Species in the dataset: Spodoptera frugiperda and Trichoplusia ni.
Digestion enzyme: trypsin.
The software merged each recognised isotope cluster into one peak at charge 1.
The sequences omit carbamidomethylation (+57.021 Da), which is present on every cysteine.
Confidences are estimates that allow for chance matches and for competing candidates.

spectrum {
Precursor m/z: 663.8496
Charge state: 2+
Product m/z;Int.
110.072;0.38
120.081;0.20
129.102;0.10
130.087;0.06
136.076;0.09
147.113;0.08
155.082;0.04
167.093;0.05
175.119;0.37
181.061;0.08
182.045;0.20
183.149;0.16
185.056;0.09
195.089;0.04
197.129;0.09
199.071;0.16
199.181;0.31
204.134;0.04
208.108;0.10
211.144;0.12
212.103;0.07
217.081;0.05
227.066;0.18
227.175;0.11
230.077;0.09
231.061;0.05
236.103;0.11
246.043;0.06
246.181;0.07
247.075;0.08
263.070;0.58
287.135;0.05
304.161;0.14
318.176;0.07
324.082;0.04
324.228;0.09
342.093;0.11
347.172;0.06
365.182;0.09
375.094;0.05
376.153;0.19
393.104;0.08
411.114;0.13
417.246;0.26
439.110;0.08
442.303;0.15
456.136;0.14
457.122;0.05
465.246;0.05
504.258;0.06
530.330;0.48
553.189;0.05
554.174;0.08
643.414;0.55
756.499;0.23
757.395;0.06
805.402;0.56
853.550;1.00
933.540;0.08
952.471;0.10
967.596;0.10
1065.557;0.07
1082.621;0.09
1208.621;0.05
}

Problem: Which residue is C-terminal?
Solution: Arginine (R).

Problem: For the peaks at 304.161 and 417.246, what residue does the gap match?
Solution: It works out to 113.085, which fits leucine or isoleucine (L/I) (residue mass 113.084).

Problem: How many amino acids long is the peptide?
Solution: Residues: 11.

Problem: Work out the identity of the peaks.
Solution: 175.119 -> y1, 304.161 -> y2, 417.246 -> y3, 530.330 -> y4, 643.414 -> y5, 756.499 -> y6, 853.550 -> y7, 967.596 -> y8, 1082.621 -> y9, 287.135 -> y2-NH3, 227.066 -> b2-H2O, 342.093 -> b3-H2O, 456.136 -> b4-H2O, 457.122 -> b4-NH3, 553.189 -> b5-H2O, 554.174 -> b5-NH3, 217.081 -> a2, 183.149 -> int. PL-CO, 199.181 -> int. LL-CO, 211.144 -> int. PL, 212.103 -> int. NP, 227.175 -> int. LL, 230.077 -> int. DN, 231.061 -> int. DD, 324.228 -> int. PLL

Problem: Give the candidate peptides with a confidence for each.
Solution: EDDNPLLLLER
Probability correct: 99%

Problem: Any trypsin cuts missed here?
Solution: Missed cleavages: none.

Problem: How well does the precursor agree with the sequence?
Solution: The theoretical m/z is 663.8486, which gives an error of +1.5 ppm.

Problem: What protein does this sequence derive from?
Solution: RING finger and SPRY domain-containing protein 1 isoform X1 (LOC118278004, A0A9R0DHK5, Spodoptera frugiperda), residues 219 to 229; number of other genes with the same peptide: 1.

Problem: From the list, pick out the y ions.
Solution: y1, y2, y3, y4, y5, y6, y7, y8 and y9.